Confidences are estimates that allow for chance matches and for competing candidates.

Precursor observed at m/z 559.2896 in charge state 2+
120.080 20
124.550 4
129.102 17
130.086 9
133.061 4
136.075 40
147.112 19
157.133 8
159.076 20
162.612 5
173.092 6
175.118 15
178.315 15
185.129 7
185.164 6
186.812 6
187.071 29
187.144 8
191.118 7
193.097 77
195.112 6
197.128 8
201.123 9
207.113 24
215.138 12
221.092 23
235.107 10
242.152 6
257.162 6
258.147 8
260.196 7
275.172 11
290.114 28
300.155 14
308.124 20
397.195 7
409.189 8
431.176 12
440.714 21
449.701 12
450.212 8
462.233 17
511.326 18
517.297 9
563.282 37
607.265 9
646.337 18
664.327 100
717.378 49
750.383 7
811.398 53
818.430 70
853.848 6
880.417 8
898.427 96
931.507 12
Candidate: DALTAEEIQK (near certain)
Calculated mass: 1116.5663 Da | Share of listed intensity explained: 28% | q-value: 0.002 | Neutral mass: 1116.565 Da
Peak labels:
m/z 129.102: y1-H2O
m/z 130.086: y1-NH3
m/z 147.112: y1
m/z 159.076: a2
m/z 187.071: b2
m/z 257.162: y2-H2O
m/z 258.147: y2-NH3
m/z 275.172: y2
m/z 300.155: b3
m/z 431.176: int. TAEE
m/z 517.297: y4
m/z 646.337: y5
m/z 717.378: y6
m/z 818.430: y7
m/z 931.507: y8
Likely also present: GYSFTTSAER (2+), giving y1 175.118, b2 221.092, b3 308.124, y4 462.233, y5 563.282, y6 664.327, y7 811.398, y8 898.427

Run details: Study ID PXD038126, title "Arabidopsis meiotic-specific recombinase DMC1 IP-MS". The material is from Arabidopsis thaliana. Proteins were cut into peptides with trypsin. Mass spectrometer Orbitrap Fusion Lumos, fragmentation HCD.